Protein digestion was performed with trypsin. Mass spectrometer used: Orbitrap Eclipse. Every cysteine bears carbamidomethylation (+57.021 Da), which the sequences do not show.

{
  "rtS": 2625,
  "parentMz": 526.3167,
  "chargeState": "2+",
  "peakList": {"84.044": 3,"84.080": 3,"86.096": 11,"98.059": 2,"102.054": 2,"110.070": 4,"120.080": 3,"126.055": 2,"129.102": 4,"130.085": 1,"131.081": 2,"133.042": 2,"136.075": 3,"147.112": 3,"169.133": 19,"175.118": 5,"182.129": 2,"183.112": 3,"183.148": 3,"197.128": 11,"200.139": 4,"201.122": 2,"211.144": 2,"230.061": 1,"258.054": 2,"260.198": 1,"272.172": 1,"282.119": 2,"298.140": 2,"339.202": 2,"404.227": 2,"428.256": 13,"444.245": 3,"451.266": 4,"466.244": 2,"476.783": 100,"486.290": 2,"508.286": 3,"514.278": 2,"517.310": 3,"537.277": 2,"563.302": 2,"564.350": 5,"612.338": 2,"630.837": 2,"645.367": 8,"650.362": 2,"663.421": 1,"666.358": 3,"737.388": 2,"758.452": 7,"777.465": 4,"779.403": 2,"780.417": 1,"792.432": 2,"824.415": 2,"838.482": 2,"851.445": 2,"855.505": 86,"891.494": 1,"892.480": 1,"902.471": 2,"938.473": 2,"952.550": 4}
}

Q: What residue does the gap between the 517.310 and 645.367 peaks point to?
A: Gap 128.057: glutamine (Q), residue mass 128.059.

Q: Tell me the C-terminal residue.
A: R = arginine.

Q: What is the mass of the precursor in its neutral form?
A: 1050.619 Da, calculated as (m/z − 1.00728) × 2.

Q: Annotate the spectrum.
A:
- 175.118: y1
- 404.227: y3
- 517.310: y4
- 645.367: y5
- 758.452: y6
- 855.505: y7
- 428.256: y7++
- 952.550: y8
- 476.783: y8++
- 197.128: b2
- 838.482: y7-NH3
- 169.133: a2
- 183.148: internal PL-CO
- 211.144: internal PL
- 339.202: internal PLQ
- 84.044: imm. Q-NH3
- 86.096: imm. L/I

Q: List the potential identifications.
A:
#1 VPPLQLQTR (confidence 99%)
Likely co-fragmented peptide: CNNVLYLR (2+), giving y3 451.266, y4 564.350, y5 663.421, y6 777.465